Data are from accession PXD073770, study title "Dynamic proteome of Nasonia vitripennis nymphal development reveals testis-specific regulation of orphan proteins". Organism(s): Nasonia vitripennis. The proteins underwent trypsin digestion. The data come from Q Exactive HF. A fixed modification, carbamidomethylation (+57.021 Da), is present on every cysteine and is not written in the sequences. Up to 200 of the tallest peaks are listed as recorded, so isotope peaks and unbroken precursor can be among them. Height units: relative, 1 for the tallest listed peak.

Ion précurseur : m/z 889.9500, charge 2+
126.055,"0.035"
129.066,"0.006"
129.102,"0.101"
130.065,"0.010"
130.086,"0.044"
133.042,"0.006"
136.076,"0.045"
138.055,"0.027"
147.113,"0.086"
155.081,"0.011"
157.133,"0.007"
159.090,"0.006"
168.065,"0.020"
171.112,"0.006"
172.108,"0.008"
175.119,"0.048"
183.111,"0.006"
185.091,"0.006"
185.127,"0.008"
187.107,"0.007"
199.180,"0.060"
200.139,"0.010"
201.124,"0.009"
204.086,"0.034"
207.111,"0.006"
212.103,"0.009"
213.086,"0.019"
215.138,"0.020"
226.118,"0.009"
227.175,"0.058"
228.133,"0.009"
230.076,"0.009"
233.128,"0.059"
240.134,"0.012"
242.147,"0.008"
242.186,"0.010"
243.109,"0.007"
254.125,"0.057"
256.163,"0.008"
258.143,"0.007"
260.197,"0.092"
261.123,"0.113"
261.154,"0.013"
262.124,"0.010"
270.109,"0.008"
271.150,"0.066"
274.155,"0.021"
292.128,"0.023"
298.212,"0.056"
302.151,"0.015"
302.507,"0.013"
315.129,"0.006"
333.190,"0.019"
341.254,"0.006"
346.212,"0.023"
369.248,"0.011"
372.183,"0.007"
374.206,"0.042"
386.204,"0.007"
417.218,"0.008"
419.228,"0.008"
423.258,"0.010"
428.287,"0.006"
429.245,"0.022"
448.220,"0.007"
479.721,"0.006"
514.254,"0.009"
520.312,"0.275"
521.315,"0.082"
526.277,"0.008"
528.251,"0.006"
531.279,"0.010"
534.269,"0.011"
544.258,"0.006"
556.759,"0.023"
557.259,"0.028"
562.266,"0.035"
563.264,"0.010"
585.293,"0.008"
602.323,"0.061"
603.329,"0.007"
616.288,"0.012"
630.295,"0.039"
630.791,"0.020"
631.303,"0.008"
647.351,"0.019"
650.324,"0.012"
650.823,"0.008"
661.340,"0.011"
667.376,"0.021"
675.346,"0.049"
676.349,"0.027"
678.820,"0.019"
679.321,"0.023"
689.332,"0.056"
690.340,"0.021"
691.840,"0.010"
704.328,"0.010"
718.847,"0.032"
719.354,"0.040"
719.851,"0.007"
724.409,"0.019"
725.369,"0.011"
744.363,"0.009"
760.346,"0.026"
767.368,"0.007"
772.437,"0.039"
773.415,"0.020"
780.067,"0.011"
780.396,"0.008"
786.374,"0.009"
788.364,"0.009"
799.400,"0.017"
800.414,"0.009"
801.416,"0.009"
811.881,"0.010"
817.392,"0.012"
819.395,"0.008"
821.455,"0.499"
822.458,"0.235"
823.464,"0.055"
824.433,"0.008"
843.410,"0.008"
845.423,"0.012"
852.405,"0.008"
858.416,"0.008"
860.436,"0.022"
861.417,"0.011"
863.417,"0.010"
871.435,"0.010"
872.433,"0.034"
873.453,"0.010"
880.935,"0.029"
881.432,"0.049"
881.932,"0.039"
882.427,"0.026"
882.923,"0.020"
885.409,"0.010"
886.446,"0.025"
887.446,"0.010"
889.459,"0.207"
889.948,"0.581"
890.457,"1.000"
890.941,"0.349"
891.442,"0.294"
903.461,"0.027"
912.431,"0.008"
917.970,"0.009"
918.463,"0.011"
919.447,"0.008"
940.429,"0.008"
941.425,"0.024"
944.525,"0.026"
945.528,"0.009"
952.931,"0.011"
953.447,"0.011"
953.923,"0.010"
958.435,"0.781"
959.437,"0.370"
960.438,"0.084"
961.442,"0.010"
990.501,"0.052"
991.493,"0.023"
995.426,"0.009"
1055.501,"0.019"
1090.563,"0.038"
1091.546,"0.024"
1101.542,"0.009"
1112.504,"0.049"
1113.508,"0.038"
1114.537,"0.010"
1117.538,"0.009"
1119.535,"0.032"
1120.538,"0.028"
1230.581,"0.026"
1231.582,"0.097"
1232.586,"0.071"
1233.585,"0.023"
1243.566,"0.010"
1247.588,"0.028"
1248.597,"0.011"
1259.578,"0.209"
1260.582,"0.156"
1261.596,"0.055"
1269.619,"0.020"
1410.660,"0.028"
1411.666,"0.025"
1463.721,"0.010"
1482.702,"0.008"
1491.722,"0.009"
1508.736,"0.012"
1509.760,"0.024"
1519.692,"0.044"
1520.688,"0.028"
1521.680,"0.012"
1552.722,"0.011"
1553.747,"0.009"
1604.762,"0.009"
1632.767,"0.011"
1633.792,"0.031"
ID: NRPASYPGDPGFPYIK
ID confidence: 99%
PTMs: none; Matched intensity: 69%; Cleavages seen: 11 of 15; Protein's organism: Nasonia vitripennis; Observed mass: 1777.885 Da; Stretches of unproven order: N1-R2, P3-S5, P7-G8
Ion assignments:
y1+ +K 147.113
y2+ +I 260.197
y3+ +Y 423.258
y4+ +P 520.312
y5+ +F 667.376
y6+ +G 724.409
y7+ +P 821.455
y10+ +PGD 1090.563
y14+ 1508.736
b2+ +NR 271.150
b5+ +PAS 526.277
b6+ +Y 689.332
b8+ +PG 843.410
b9+ +D 958.435
b9++ 479.721
b10+ +P 1055.501
b10++ 528.251
b11+ +G 1112.504
b11++ 556.759
b12+ +F 1259.578
b12++ 630.295
b13++ +P 678.820
b14+ +Y 1519.692
b14++ 760.346
b15+ +I 1632.767
y1-H2O+ 129.102
y1-NH3+ 130.086
y2-H2O+ 242.186
y8-H2O+ 918.463
y8-NH3+ 919.447
y14-NH3+ 1491.722
b2-NH3+ 254.125
b9-H2O+ 940.429
a6+ 661.340
a12+ 1231.582
precursor-H2O++ 880.935
precursor-NH3++ 881.432
precursor++ 889.948
int PG 155.081
int DP-CO 185.091
int DP 213.086
int YP-CO 233.128
int YP 261.123
int PGD 270.109
int PGF 302.151
int PYI 374.206
int PGFPY 562.266
int PGFPYI 675.346
immonium Y 136.076
int YP isotope 262.124
y4+ isotope 521.315
b11++ isotope 557.259
int PGFPY isotope 563.264
b12++ isotope 630.791
int PGFPYI isotope 676.349
b13++ isotope 679.321
b6+ isotope 690.340
y7+ isotope 822.458
y7+ 2nd isotope 823.464
precursor-NH3++ isotope 881.932
precursor-NH3++ 2nd isotope 882.427
precursor-NH3++ 3rd isotope 882.923
precursor++ isotope 890.457
b9+ isotope 959.437
b9+ 2nd isotope 960.438
b9+ 3rd isotope 961.442
b11+ isotope 1113.508
a12+ isotope 1232.586
a12+ 2nd isotope 1233.585
b12+ isotope 1260.582
b12+ 2nd isotope 1261.596
b14+ isotope 1520.688
b14+ 2nd isotope 1521.680